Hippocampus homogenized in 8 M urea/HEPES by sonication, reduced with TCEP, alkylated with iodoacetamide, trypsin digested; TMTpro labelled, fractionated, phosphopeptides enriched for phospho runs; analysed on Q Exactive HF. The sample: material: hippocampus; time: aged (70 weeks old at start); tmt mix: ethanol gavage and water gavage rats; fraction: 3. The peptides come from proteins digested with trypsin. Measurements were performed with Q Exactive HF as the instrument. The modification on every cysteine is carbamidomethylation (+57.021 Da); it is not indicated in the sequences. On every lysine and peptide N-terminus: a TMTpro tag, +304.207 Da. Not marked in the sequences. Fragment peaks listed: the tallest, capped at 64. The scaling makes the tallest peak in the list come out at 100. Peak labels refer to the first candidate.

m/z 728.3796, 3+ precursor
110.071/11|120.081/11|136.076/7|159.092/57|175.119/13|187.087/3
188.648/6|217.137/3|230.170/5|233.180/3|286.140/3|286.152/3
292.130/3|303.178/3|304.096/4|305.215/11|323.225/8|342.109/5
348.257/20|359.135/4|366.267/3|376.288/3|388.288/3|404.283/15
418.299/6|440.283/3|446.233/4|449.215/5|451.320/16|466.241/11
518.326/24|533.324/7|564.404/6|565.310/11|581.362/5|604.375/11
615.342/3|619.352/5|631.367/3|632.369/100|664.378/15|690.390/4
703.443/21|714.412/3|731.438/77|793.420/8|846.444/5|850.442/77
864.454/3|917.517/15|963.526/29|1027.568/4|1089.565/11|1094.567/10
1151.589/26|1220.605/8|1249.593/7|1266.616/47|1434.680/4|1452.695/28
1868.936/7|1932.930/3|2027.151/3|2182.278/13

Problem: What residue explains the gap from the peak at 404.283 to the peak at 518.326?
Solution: Subtraction gives 114.043, which matches the residue mass of asparagine (N) (114.043).

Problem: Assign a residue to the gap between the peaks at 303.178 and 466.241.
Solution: With a residue mass of 163.063, tyrosine (Y) matches the gap of 163.063.

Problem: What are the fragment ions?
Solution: 175.119 (y(1) +R), 303.178 (y(2) +Q), 466.241 (y(3) +Y), 565.310 (y(4) +V), 664.378 (y(5) +V), 793.420 (y(6) +E), 850.442 (y(7) +G), 963.526 (y(8) +I), 1094.567 (y(9) +M), 1151.589 (y(10) +G), 1266.616 (y(11) +N(+0.98)), 1452.695 (y(12) +W), 404.283 (b(1) +V), 518.326 (b(2) +N), 632.369 (b(3) +N), 731.438 (b(4) +V), 917.517 (b(5) +W), 1089.565 (b(7) +N(+0.98)G), 1220.605 (b(8) +M), 286.152 (y(2)-NH3), 449.215 (y(3)-NH3), 1249.593 (y(11)-NH3), 1434.680 (y(12)-H2O), 615.342 (b(3)-NH3), 714.412 (b(4)-NH3), 376.288 (a(1)), 604.375 (a(3)), 703.443 (a(4)), 286.140 (GEV internal), 292.130 (YQ internal), 304.096 (N(+0.98)GM internal), 359.135 (WN(+0.98)G internal), 136.076 (Imm-Y), 159.092 (Imm-W), 305.215 (tag ion)

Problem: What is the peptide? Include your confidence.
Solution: VNNVWN(+0.98)GMIGEVVYQR
Confidence: confident, 99%

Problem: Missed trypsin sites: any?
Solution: Zero.

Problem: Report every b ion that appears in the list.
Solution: b1, b2, b3, b4, b5, b7 and b8.

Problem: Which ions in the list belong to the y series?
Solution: y1, y2, y3, y4, y5, y6, y7, y8, y9, y10, y11 and y12.